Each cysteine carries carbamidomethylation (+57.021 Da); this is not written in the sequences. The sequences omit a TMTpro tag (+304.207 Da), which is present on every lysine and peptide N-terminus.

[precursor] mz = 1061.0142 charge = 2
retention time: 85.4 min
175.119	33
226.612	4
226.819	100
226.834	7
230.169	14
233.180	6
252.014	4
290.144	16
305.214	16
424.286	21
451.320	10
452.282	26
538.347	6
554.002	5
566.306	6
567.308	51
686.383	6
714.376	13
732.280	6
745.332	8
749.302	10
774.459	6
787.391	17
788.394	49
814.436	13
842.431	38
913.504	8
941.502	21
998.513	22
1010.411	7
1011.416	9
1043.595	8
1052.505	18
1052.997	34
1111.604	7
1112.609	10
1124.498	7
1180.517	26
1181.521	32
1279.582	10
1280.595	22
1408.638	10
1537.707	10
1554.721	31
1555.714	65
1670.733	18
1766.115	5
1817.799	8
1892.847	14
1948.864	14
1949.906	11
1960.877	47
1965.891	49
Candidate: FDFQVGLFNNSEEDR, probability 99%
Elemental formula: C88[13C]7H138N22[15N]2O31
Monoisotopic mass: 2120.0135 Da
Matched intensity: 48%
Residues whose order the peaks leave open: F8-N9, N10-E13
Fragment annotation: 567.308 [b2] | 842.431 [b4] | 1052.997 [parent-NH3++ iso1] | 175.119 [y1] | 1181.521 [y10 iso1] | 1554.721 [y13] | 1180.517 [y10] | 452.282 [b1] | 998.513 [b6] | 941.502 [b5] | 424.286 [a1] | 1052.505 [parent-NH3++] | 290.144 [y2] | 305.214 [cleaved tag] | 714.376 [b3] | 814.436 [a4] | 1279.582 [y11] | 749.302 [y6] | 1112.609 [b7 iso1] | 1011.416 [y8 iso1] | 913.504 [a5] | 1111.604 [b7] | 1010.411 [y8] | 732.280 [y6-NH3] | 686.383 [a3]

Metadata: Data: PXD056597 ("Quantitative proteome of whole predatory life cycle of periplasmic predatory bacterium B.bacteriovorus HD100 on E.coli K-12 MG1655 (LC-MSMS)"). The specimen is from Bdellovibrio bacteriovorus HD100. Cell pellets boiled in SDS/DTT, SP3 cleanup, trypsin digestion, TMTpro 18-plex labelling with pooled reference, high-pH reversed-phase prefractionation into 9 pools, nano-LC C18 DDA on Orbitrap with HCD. Conditions of this sample: strain: HD100 and K-12 MG1655; material: cell pellet; genotype: wild type; medium: Ca/HEPES buffer. Cleaved with trypsin. Mass spectrometer: Orbitrap Fusion Lumos.